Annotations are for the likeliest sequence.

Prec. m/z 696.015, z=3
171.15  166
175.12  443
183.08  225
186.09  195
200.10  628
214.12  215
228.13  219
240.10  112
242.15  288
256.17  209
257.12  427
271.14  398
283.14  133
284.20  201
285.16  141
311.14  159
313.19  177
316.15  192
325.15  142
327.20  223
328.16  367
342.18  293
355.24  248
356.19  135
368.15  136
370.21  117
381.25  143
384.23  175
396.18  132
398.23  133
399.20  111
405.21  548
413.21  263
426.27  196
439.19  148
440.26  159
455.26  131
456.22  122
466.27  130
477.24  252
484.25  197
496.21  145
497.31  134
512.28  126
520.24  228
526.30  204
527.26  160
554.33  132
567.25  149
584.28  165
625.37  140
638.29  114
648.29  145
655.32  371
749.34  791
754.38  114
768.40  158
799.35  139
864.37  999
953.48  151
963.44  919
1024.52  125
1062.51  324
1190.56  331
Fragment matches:
  175.12 y1
  405.21 y3
  520.24 y4
  648.29 y5
  749.34 y6
  864.37 y7
  963.44 y8
  1062.51 y9
  1190.56 y11
  200.10 b2
  257.12 b3
  328.16 b4
  399.20 b5
  527.26 b6
  584.28 b7
  655.32 b8
  768.40 b9
  953.48 b11
  1024.52 b12
  183.08 b2-NH3
  240.10 b3-NH3
  311.14 b4-NH3
  567.25 b7-NH3
  638.29 b8-NH3
  186.09 QG internal
  228.13 GAV internal
  242.15 IQ internal
  271.14 AAQ internal
  313.19 AIQ internal
  327.20 GAVV internal
  356.19 QGAV internal
  370.21 QGAI internal
Likeliest peptide: AQGAAQGAIQGAVVDTQDTER (prob. 0.99)
PTMs: none; Calculated mass: 2085.0087 Da; Cleavages seen: 18 of 20; From protein: Laminin subunit beta 2 (LAMB2, A0ABI8ASV9); Taxon: Felis catus; Stretches of unproven order: A1-Q2, T19-E20

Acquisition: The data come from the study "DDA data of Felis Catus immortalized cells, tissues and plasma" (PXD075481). Species sampled: Felis catus. Sample details: material: brain tissue; health: healthy. Cleaved with trypsin. MS2 spectra: HCD, acquired on Q Exactive HF.